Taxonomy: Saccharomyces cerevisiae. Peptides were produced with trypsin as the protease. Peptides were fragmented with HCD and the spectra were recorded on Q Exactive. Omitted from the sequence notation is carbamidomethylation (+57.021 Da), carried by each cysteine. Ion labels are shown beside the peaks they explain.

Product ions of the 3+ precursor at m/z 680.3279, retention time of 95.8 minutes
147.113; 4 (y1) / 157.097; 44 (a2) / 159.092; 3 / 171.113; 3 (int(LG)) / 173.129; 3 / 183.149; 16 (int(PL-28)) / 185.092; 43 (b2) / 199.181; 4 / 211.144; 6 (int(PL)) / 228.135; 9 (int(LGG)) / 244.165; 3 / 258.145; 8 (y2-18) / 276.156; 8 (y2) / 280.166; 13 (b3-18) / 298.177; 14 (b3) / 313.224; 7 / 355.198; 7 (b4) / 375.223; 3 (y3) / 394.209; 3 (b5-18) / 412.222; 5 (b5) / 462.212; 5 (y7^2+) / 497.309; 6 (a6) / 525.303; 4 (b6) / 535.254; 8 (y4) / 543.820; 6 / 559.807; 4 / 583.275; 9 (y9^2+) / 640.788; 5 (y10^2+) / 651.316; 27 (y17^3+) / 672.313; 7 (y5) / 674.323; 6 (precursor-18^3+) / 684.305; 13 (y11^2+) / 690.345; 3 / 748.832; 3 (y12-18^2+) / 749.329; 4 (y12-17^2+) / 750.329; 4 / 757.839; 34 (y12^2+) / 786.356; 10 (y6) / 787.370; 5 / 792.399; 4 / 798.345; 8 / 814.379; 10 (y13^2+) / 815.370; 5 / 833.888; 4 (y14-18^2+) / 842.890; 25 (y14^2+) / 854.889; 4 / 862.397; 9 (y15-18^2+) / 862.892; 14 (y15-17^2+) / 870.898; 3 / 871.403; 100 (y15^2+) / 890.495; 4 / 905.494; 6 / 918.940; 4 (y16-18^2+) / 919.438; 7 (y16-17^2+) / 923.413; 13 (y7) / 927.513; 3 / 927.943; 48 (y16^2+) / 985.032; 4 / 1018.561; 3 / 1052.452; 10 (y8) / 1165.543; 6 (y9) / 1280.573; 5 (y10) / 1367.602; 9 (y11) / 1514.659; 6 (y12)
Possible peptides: {"SPLGGIFSDIEHNHCVEK": "firm, 99%"}
PTMs: only the fixed ones
Bonds covered: 17 of 17
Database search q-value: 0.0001
Source protein: 5'-3' exoribonuclease 1 (XRN1, P22147)
Position in protein: 691-708
Protein's organism: Saccharomyces cerevisiae
Residues whose order the peaks leave open: none